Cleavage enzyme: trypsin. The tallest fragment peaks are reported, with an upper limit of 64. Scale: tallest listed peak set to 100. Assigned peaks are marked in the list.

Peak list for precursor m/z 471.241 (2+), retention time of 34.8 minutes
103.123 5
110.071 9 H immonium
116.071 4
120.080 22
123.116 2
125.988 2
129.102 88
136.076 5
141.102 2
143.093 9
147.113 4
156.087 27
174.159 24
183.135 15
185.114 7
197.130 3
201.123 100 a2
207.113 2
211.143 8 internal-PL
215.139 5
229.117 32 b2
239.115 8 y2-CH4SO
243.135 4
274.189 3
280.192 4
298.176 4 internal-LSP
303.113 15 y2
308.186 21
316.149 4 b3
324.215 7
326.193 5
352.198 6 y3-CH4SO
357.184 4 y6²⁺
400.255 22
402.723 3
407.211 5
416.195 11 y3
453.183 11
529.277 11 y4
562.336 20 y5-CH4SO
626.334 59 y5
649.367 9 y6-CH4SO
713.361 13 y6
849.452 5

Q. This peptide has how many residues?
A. Length: 8 residues.

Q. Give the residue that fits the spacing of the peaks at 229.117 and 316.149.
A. Peak-to-peak difference 87.032; matches serine (S), residue mass 87.032.

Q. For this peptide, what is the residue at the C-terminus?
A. Histidine [H].

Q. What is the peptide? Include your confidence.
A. DLSPLLM(+15.99)H (confidence 98%)

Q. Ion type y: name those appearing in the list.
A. y2, y3, y4, y5 and y6.

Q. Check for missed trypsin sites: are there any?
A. It has none.

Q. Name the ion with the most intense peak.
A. Ion a2 is the peak at m/z 201.123: the first 2 residues (DL), charge 1+, minus CO.

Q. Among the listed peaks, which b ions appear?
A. b2 and b3.